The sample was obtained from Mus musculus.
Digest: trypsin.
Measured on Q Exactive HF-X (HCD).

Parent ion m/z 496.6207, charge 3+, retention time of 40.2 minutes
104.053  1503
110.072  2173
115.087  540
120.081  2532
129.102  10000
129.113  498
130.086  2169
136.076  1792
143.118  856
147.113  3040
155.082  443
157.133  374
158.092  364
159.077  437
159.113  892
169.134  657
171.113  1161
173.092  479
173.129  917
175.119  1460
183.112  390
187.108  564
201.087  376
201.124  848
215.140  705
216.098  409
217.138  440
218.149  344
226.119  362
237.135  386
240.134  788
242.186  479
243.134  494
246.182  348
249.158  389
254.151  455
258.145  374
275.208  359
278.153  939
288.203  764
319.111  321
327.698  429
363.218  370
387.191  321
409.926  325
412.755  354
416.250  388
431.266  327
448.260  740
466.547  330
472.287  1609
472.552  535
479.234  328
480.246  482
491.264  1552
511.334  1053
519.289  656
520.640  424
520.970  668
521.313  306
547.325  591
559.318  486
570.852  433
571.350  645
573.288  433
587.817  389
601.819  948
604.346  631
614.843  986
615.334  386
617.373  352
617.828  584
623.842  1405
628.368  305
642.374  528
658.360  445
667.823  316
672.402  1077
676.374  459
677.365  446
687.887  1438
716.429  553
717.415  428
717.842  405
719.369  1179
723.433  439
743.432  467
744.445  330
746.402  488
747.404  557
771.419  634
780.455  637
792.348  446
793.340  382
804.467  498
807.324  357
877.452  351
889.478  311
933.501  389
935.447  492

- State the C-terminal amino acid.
  Lysine, symbol K.

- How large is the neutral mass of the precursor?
  1486.840 Da, calculated as (m/z − 1.00728) × 3.

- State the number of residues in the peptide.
  13 residues.

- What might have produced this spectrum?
  LKEALEKEVGIMK
Estimated confidence: near certain

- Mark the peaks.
  147.11 -> y1 | 278.15 -> y2 | 448.26 -> y4 | 547.33 -> y5 | 676.37 -> y6 | 804.47 -> y7 | 933.50 -> y8 | 559.32 -> y10^2 | 623.84 -> y11^2 | 687.89 -> y12^2 | 242.19 -> b2 | 129.10 -> y1-H2O | 130.09 -> y1-NH3 | 658.36 -> y6-H2O | 614.84 -> y11-H2O^2 | 615.33 -> y11-NH3^2 | 104.05 -> imm. M

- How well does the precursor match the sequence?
  Referenced to the computed m/z of 496.6216, the error is -1.8 ppm.

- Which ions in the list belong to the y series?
  y1, y2, y4, y5, y6, y7, y8, y10, y11 and y12.